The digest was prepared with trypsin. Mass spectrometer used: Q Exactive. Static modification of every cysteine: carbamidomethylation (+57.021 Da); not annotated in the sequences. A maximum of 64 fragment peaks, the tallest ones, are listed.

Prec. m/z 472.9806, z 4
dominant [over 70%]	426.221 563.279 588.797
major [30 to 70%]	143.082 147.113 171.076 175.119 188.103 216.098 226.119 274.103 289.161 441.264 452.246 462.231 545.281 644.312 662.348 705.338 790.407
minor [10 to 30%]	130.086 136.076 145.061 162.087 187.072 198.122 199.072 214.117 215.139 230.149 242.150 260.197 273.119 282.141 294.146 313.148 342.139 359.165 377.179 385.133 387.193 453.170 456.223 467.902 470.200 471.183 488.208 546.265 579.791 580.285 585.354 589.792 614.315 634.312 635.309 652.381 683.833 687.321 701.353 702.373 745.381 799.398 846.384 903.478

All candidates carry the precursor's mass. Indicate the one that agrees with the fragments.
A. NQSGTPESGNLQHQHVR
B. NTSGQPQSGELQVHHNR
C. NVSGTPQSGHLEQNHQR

B fits best. Per candidate, the matched b and y ions number 4 for A, 14 for B and 2 for C.

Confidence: very strong
Ions assigned: internal-SG at 145.061, y1 at 175.119, internal-GE at 187.072, a2 at 188.103, internal-QP-CO at 198.122, b2-NH3 at 199.072, b2 at 216.098, internal-QP at 226.119, internal-LQ at 242.150, internal-SGQ at 273.119, internal-SGE at 274.103, y4 2+ at 282.141, y2 at 289.161, internal-PQS at 313.148, b4-H2O at 342.139, y6-NH3 2+ at 387.193, y3 at 426.221, y7 2+ at 452.246, y12 3+ at 467.902, b5-H2O at 470.200, b5-NH3 at 471.183, b5 at 488.208, y9 2+ at 545.281, y4 at 563.279, y10-H2O 2+ at 579.791, y10-NH3 2+ at 580.285, y10 2+ at 588.797, y11-NH3 2+ at 644.312, y5 at 662.348, y12 2+ at 701.353, y6 at 790.407